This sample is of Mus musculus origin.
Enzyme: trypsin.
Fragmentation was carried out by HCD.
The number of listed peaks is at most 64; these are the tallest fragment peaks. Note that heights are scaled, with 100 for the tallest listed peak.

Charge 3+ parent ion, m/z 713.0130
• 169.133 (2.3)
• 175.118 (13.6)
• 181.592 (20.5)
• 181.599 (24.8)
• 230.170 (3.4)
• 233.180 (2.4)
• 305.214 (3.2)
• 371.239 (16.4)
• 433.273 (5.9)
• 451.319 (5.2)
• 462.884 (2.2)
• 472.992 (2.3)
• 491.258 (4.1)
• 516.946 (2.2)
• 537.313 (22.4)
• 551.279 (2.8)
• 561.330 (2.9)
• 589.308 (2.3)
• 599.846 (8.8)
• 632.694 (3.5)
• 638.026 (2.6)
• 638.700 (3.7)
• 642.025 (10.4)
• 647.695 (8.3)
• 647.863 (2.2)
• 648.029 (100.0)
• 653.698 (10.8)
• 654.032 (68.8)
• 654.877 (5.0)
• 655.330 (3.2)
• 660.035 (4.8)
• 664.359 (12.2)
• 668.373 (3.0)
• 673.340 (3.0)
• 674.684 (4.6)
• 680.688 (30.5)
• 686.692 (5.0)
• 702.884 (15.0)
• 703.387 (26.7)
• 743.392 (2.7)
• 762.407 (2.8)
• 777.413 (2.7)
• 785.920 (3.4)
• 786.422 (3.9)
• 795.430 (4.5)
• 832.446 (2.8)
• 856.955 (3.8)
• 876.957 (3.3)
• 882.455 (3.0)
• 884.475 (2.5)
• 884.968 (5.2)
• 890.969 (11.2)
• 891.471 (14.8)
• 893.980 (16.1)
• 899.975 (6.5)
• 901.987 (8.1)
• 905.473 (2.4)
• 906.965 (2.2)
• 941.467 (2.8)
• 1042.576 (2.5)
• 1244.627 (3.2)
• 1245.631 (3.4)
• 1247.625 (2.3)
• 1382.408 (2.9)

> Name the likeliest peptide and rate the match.
(+304.21)-QQSPSPIRHS(+79.97)PS(+79.97)PVR
Est. probability: 99%
Not ruled out: none

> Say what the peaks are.
537.313 y5-H3PO4
371.239 y3
702.884 b10-H3PO4²⁺
175.118 y1
599.846 b8²⁺
433.273 b1
305.214 whole tag
668.373 b9²⁺
561.330 b2
832.446 b5
1042.576 b7

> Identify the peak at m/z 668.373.
You are looking at b9²⁺ at m/z 668.373, which corresponds to the first 9 residues (QQSPSPIRH), charge 2+.